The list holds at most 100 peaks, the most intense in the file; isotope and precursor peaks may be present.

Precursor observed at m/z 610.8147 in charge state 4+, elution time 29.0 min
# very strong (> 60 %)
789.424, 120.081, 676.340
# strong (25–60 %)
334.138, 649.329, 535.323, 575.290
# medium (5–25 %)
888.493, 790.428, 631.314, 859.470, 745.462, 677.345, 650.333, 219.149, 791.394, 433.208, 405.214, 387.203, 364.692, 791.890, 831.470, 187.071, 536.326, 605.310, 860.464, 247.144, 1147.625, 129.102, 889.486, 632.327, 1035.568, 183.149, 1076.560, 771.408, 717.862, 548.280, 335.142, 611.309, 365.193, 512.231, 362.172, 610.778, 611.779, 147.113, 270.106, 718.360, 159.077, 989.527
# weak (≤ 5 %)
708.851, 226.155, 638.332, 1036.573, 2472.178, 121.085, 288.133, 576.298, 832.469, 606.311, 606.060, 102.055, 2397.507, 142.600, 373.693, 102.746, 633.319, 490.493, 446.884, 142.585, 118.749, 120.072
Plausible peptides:
#1 DRYLTPIFGTEASDEPLPKYK	0.99
Modifications: none
Elemental formula: C112H170N26O35
Error: -1.0 ppm
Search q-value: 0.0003
From protein: Glutamate decarboxylase (CPZ25_017700, A0A4P9CDW7)
Residues: 13-33
Precursor neutral mass: 2439.230 Da
Fragment ions: E immonium at 102.055; F immonium at 120.081; F immonium 13C at 121.085; y1-H2O at 129.102; y1 at 147.113; b6-H2O 2+ at 364.692; b6-H2O 2+ 13C at 365.193; b6 2+ at 373.693; y4 at 535.323; y4 13C at 536.326; b4 at 548.280; b5-H2O at 631.314; b5 at 649.329; b5 13C at 650.333; y13-H2O 2+ at 708.851; y13 2+ at 717.862; y13 2+ 13C at 718.360; y6 at 745.462; y14 2+ at 791.394; y14 2+ 13C at 791.890; a7 at 831.470; a7 13C at 832.469; b7 at 859.470; y8 at 989.527; y9 at 1076.560
Likely also present: ADFVLTGNWAK (2+), giving b2 at 187.071; b3 at 334.138; b4 at 433.208; y5 at 575.290; y6 at 676.340; y7 at 789.424; y8 at 888.493

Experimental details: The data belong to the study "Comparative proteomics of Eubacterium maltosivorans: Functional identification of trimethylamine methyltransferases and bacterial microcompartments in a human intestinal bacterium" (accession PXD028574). The sample under study is from Eubacterium maltosivorans. Digestion of the proteins employed trypsin. Acquisition: HCD on Orbitrap Exploris 480.